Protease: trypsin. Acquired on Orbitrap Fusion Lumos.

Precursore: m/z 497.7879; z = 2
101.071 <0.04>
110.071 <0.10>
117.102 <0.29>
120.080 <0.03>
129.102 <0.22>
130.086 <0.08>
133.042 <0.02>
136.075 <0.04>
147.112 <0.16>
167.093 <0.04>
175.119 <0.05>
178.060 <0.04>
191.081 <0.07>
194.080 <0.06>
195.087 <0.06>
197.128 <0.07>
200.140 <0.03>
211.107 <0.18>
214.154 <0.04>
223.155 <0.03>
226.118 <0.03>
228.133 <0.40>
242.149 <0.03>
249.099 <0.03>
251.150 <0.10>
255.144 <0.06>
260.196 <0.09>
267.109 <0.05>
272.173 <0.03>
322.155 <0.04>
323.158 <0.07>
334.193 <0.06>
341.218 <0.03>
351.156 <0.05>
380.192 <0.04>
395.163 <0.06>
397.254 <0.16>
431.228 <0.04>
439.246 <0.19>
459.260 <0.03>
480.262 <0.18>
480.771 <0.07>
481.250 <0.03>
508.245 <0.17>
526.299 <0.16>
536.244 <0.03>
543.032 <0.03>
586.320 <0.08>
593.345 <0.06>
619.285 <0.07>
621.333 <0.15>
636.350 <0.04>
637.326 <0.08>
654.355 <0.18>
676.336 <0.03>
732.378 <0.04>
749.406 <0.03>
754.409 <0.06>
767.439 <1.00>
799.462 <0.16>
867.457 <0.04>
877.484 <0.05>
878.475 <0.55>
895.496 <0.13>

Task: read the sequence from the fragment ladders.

For the precursor at m/z 497.7879 in charge state 2+, the neutral mass is 993.561 Da.

y ions read from the C-terminal end; the starting point is water plus a proton (19.018):
y1 147.112: +128.094 = K
y2 260.196: +113.084 = L/I
y3 397.254: +137.058 = H
y4 526.299: +129.045 = E
y5 654.355: +128.056 = Q
y6 767.439: +113.084 = L/I
y7 895.496: +128.057 = Q
How far from the last y ion to MH+? 99.07 = V

With a proton (1.007) as the starting point, the b ladder from the N-terminus reads:
b2 228.133: +227.126 = tentatively A + R, or L/I + N, or Q + V, order unknown
b3 341.218: +113.085 = L/I

The peptide in the match is VQLQEHLK, at 993.561 Da by calculation. Telling L from I takes more than these masses.

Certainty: secure, 99%
Identified fragments: y(1) 147.112, y(2) 260.196, y(3) 397.254, y(4) 526.299, y(5) 654.355, y(6) 767.439, y(7) 895.496, b(2) 228.133, b(3) 341.218, y(1)-H2O 129.102, y(1)-NH3 130.086, y(5)-H2O 636.350, y(5)-NH3 637.326, y(7)-H2O 877.484, y(7)-NH3 878.475, y(7)-H2O(2+) 439.246, b(2)-NH3 211.107, a(2) 200.140, int QL-CO 214.154, int HL-CO 223.155, int QL 242.149, int EH-H2O 249.099, int HL 251.150, int EH 267.109, int EHL 380.192, immonium Q 101.071, immonium H 110.071